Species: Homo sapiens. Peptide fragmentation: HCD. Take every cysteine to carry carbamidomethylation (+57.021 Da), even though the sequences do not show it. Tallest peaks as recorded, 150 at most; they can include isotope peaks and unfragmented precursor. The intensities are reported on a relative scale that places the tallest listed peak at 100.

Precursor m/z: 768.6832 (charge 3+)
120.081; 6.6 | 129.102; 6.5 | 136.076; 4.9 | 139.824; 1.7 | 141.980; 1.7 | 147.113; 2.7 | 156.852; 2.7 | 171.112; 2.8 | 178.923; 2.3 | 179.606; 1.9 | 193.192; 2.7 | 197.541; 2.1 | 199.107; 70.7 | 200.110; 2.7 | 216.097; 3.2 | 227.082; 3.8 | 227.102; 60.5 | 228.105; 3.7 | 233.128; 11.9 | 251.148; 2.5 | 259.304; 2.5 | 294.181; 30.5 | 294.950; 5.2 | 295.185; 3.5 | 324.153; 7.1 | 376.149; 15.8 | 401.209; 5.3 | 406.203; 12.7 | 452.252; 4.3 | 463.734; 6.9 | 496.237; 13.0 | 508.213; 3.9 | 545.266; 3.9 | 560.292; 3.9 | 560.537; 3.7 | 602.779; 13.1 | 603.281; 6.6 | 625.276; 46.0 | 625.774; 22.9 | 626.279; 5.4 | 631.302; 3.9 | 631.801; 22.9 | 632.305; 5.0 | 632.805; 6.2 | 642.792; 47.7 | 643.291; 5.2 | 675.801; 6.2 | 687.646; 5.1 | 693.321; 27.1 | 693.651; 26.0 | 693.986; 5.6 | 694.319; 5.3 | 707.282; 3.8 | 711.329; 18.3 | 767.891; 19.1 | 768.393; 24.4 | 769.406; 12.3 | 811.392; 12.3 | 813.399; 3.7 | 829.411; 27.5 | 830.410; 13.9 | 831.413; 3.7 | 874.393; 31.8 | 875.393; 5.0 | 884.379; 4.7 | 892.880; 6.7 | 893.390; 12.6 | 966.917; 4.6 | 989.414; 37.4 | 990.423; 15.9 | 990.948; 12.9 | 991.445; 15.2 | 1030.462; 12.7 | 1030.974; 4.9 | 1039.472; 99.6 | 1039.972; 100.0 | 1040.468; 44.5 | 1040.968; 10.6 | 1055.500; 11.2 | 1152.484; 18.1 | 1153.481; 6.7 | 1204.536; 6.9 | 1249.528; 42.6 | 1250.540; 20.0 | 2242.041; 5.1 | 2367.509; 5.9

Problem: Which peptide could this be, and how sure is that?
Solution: PEPPEKEFTPYDYSQSDFK 99%

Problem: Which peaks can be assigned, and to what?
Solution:
- 120.081: imm. F
- 129.102: y1-H2O
- 136.076: imm. Y
- 147.113: y1
- 199.107: a2
- 200.110: a2 M+1
- 216.097: SQ internal
- 227.102: b2
- 228.105: b2 M+1
- 294.181: y2
- 295.185: y2 M+1
- 324.153: b3
- 376.149: PYD internal
- 452.252: PPEK internal
- 496.237: y4
- 625.276: y10++
- 625.774: y10++ M+1
- 626.279: y10++ M+2
- 675.801: y11++
- 693.321: y6-H2O
- 694.319: y6-H2O M+1
- 711.329: y6
- 874.393: y7
- 875.393: y7 M+1
- 989.414: y8
- 990.423: y8 M+1
- 990.948: y16++
- 991.445: y16++ M+1
- 1030.462: y17-H2O++
- 1039.472: y17++
- 1039.972: y17++ M+1
- 1040.468: y17++ M+2
- 1040.968: y17++ M+3
- 1055.500: b9
- 1152.484: y9
- 1153.481: y9 M+1
- 1249.528: y10
- 1250.540: y10 M+1

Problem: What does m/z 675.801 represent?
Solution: m/z 675.801 is y11++: the last 11 residues (TPYDYSQSDFK), charge 2+.

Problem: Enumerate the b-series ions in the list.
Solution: b2, b3 and b9.